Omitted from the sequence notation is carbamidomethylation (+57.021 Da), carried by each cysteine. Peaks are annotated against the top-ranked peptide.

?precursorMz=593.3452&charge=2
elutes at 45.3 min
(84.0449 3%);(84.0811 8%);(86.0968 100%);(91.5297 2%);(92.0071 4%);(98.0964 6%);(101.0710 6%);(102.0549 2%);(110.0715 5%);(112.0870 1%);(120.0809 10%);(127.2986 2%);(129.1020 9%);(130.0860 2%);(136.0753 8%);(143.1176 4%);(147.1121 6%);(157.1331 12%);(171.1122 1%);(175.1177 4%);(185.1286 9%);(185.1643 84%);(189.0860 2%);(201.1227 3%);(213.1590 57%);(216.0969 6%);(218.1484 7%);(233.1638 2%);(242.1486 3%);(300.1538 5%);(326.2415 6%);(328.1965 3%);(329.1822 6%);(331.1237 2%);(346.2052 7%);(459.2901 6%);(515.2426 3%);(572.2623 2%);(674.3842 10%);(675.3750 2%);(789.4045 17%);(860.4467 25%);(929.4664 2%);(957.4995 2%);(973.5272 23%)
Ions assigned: 147.1121 -> y1, 218.1484 -> y2, 346.2052 -> y3, 459.2901 -> y4, 674.3842 -> y6, 789.4045 -> y7, 860.4467 -> y8, 973.5272 -> y9, 213.1590 -> b2, 326.2415 -> b3, 129.1020 -> y1-H2O, 130.0860 -> y1-NH3, 201.1227 -> y2-NH3, 328.1965 -> y3-H2O, 329.1822 -> y3-NH3, 185.1643 -> a2, 157.1331 -> internal LA-CO, 185.1286 -> internal LA, 216.0969 -> internal SQ, 242.1486 -> internal QL, 300.1538 -> internal LAD, 331.1237 -> internal DSQ, 84.0449 -> Q-NH3 immonium, 84.0811 -> K-NH3 immonium, 86.0968 -> L/I immonium, 101.0710 -> Q immonium
ID: LVLADSQLQAK
Estimated confidence: 0.99
PTMs: none
Elemental formula: C52H92N14O17
Explained intensity: 87%
Bond coverage: 8 of 10
Protein match: Uncharacterized protein (PANT1444_LOCUS19374, A0A7S0NE89)
Residues: 49-59
Organism: Phaeocystis antarctica
Order taken from the database: L1-V2, S6-Q7

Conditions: Organism: Phaeocystis antarctica. Proteolysis: trypsin. The instrument was Q Exactive.